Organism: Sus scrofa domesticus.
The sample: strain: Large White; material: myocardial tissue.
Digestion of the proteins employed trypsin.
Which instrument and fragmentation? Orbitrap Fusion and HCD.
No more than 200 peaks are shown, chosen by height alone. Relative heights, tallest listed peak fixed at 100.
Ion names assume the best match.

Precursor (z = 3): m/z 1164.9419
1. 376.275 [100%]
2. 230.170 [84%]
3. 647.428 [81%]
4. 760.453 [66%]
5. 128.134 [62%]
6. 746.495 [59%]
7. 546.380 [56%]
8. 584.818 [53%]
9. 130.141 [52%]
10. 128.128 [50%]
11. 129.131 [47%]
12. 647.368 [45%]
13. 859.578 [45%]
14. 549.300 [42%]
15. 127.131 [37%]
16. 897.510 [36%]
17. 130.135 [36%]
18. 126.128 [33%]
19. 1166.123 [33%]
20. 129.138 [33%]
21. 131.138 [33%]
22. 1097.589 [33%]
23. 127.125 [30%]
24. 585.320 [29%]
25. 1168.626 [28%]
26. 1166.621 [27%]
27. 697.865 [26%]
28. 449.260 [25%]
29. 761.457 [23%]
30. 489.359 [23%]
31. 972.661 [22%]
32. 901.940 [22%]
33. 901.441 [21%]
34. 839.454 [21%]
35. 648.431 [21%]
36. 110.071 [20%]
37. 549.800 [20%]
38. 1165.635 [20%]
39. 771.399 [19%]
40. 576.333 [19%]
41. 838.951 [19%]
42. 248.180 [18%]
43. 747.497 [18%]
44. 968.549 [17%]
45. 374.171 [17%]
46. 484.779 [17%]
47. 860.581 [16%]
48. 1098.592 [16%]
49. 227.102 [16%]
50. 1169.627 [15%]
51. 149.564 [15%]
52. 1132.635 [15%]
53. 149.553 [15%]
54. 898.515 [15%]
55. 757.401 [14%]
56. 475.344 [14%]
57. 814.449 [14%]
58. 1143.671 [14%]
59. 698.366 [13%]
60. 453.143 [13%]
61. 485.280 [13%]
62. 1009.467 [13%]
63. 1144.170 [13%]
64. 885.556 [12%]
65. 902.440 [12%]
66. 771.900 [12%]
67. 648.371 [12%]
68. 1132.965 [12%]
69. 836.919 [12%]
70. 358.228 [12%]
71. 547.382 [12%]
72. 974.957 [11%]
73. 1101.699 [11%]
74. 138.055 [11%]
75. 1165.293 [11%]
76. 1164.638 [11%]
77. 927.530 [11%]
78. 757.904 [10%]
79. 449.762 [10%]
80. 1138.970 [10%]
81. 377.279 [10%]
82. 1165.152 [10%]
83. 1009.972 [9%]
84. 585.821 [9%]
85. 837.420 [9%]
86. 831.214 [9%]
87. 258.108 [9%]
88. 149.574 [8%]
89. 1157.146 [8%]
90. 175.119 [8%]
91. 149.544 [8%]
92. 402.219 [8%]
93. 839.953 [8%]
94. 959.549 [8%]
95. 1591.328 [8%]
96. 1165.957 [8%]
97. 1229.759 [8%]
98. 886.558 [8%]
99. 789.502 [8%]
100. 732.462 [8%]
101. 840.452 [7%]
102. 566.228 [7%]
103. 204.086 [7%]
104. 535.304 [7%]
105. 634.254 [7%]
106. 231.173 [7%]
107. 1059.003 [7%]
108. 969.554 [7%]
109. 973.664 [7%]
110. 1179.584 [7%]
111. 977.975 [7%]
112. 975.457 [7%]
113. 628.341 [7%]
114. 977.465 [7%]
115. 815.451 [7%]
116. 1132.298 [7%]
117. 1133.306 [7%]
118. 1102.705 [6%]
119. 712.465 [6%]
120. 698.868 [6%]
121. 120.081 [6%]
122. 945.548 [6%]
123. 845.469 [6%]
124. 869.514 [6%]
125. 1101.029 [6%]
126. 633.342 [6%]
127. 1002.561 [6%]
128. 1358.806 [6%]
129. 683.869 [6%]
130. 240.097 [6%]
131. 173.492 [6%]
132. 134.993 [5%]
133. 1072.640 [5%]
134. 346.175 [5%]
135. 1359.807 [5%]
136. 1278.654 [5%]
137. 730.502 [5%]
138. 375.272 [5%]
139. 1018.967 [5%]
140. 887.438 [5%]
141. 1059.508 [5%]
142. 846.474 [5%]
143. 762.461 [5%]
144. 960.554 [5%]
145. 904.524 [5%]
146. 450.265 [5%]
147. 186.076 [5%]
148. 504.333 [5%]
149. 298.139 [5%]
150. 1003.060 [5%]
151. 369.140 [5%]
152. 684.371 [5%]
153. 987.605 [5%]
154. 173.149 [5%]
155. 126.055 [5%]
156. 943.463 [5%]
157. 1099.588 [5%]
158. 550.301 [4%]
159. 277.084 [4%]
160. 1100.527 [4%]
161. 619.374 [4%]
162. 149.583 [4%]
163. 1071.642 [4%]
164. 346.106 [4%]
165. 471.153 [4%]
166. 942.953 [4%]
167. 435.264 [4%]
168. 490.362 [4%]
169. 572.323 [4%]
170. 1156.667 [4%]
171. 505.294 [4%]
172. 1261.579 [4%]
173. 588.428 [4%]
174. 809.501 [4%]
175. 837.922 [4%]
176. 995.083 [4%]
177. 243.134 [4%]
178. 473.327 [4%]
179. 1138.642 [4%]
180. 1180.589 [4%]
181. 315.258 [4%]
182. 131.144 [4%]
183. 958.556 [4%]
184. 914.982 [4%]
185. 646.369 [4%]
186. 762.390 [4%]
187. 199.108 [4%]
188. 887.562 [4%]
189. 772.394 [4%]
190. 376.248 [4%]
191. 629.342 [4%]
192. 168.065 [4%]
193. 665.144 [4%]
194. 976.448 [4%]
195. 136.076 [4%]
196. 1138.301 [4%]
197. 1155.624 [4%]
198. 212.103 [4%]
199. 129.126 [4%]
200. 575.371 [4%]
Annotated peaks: 376.275 y1, 230.170 whole tag, 647.428 y4, 760.453 b5, 128.134 reporter ion, 746.495 y5, 546.380 y3, 584.818 b9++, 130.141 reporter ion, 128.128 reporter ion, 129.131 reporter ion, 647.368 b4, 859.578 y6, 549.300 b8++, 127.131 reporter ion, 897.510 b6, 130.135 reporter ion, 126.128 reporter ion, 129.138 reporter ion, 131.138 reporter ion, 1097.589 b8, 127.125 reporter ion, 585.320 b9++ 13C, 1168.626 b9, 697.865 b11++, 449.260 b6++, 761.457 b5 13C, 489.359 y2, 972.661 y7, 901.940 b14++ 13C, 901.441 b14++, 648.431 y4 13C, 110.071 imm. H, 549.800 b8++ 13C, 771.399 b12++, 576.333 b3, 747.497 y5 13C, 968.549 b7, 374.171 int PEF, 484.779 b7++, 860.581 y6 13C, 1098.592 b8 13C, 227.102 int PE, 1169.627 b9 13C, 898.515 b6 13C, 698.366 b11++ 13C, 485.280 b7++ 13C, 1009.467 b16-H2O++, 902.440 b14++ 13C2, 771.900 b12++ 13C, 648.371 b4 13C, 836.919 b13++, 358.228 b1, 547.382 y3 13C, 974.957 b15++, 1101.699 y8, 449.762 b6++ 13C, 377.279 y1 13C, 1009.972 b16-H2O++ 13C, 585.821 b9++ 13C2, 837.420 b13++ 13C, 258.108 int EQ, 1229.759 y9, 732.462 a5, 634.254 int PEFME, 231.173 whole tag 13C, 1059.003 b17-H2O++, 969.554 b7 13C, 973.664 y7 13C, 975.457 b15++ 13C, 1102.705 y8 13C, 698.868 b11++ 13C2, 120.081 imm. F, 869.514 a6, 633.342 b10++, 1358.806 y10, 240.097 int EQ-H2O, 1359.807 y10 13C, 1059.508 b17-H2O++ 13C, 762.461 b5 13C2, 450.265 b6++ 13C2, 298.139 int EAP, 1099.588 b8 13C2, 550.301 b8++ 13C2, 277.084 int EM(ox), 619.374 a4, 490.362 y2 13C, 505.294 b2, 837.922 b13++ 13C2, 243.134 int EI, 131.144 reporter ion, 762.390 b12-H2O++, 199.108 int PE-CO, 129.126 reporter ion
Candidate peptides:
#1 (tmt)-QFAAIHAEAPEFMEM(ox)SVEQEILVTGIK(tmt) (confidence 0.98)
Mass error: -1.4 ppm
Share of listed intensity explained: 71%
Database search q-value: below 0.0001
Observed mass: 3491.804 Da
Order not fixed by the main ion series: S16-V17